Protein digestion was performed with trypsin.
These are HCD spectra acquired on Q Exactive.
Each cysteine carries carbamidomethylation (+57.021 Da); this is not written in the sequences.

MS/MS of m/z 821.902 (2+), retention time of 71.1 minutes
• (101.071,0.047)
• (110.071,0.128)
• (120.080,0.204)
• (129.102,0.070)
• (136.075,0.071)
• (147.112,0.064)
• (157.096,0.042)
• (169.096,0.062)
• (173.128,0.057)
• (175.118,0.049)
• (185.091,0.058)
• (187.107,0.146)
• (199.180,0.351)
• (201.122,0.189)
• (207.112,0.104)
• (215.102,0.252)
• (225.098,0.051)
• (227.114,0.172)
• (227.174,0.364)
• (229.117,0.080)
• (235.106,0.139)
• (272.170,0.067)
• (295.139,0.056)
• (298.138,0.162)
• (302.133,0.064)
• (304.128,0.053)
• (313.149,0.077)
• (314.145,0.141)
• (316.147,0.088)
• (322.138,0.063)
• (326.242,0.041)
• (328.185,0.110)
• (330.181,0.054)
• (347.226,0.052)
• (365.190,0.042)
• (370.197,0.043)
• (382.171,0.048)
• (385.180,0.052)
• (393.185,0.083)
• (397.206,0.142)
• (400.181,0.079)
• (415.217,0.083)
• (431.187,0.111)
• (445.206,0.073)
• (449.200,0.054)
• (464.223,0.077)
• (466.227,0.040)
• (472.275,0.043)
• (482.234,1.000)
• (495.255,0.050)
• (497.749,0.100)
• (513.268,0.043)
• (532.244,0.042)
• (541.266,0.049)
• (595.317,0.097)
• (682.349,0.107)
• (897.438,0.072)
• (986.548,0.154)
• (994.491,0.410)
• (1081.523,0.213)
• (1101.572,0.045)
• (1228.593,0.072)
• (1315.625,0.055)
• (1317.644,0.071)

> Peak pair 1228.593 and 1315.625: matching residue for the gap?
The gap is 87.032, which matches serine (S), residue mass 87.032.

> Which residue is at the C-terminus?
Alanine, A.

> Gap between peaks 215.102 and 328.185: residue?
Measured gap 113.083 versus residue mass 113.084: a match to leucine or isoleucine (L/I).

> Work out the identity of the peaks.
m/z 227.114: y2
m/z 314.145: y3
m/z 385.180: y4
m/z 482.234: y5
m/z 595.317: y6
m/z 682.349: y7
m/z 897.438: y9
m/z 994.491: y10
m/z 497.749: y10^2
m/z 1081.523: y11
m/z 541.266: y11^2
m/z 1228.593: y12
m/z 1315.625: y13
m/z 215.102: b2
m/z 328.185: b3
m/z 415.217: b4
m/z 464.223: y5-H2O
m/z 397.206: b4-H2O
m/z 187.107: a2
m/z 157.096: internal-SP-CO
m/z 169.096: internal-PA
m/z 173.128: internal-LS-CO
m/z 185.091: internal-SP
m/z 201.122: internal-LS
m/z 207.112: internal-SF-CO
m/z 225.098: internal-SH
m/z 229.117: internal-DL
m/z 235.106: internal-SF
m/z 295.139: internal-PSQ-H2O
m/z 298.138: internal-DLS-H2O
m/z 304.128: internal-SFS-H2O
m/z 313.149: internal-PSQ
m/z 316.147: internal-DLS
m/z 322.138: internal-SFS
m/z 393.185: internal-PASH
m/z 400.181: internal-SPSQ
m/z 513.268: internal-PSQSL
m/z 101.071: imm. Q
m/z 110.071: imm. H
m/z 120.080: imm. F

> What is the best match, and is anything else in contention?
VDLSFSPSQSLPASHA
Match confidence: very strong